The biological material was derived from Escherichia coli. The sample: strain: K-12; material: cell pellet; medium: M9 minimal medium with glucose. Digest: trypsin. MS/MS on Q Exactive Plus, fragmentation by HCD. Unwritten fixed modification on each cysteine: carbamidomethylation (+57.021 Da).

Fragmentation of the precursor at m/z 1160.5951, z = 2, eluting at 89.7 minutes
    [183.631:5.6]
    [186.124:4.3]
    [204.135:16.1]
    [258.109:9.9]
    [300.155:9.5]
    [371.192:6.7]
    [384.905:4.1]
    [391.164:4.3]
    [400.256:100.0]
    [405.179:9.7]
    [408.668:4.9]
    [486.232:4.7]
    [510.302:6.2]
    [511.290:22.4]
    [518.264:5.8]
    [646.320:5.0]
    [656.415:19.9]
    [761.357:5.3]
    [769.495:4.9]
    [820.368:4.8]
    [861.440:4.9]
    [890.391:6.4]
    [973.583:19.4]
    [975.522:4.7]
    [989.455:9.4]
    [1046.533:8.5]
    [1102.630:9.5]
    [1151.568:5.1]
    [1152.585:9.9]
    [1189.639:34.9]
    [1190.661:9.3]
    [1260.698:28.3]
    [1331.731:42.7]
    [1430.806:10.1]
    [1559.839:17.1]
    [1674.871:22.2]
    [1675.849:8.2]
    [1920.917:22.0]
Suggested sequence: IDAAFQDEVAASEGFLKQPVGK
Assignment confidence: 0.99
Modified residues: none
Elemental formula: C104H162N26O34
Matched intensity: 80%
Bonds covered: 15 of 21
Protein match: Histidine-binding periplasmic protein (hisJ, P0AEU2)
Species: Escherichia coli
Neutral mass: 2319.176 Da
Residues whose order the peaks leave open: I1-D2, A11-S12, G14-F15, K17-Q18, P19-V20, G21-K22
Fragment annotation: 186.124 [y2-H2O], 204.135 [y2], 258.109 [int DAA], 300.155 [b3], 371.192 [b4], 391.164 [int FQD], 400.256 [y4], 405.179 [int DAAF], 511.290 [y5-NH3], 518.264 [b5], 646.320 [b6], 656.415 [y6], 761.357 [b7], 769.495 [y7], 890.391 [b8], 973.583 [y9], 989.455 [b9], 1046.533 [y20²⁺], 1102.630 [y10], 1260.698 [y12], 1331.731 [y13], 1430.806 [y14], 1559.839 [y15], 1674.871 [y16], 1920.917 [b18]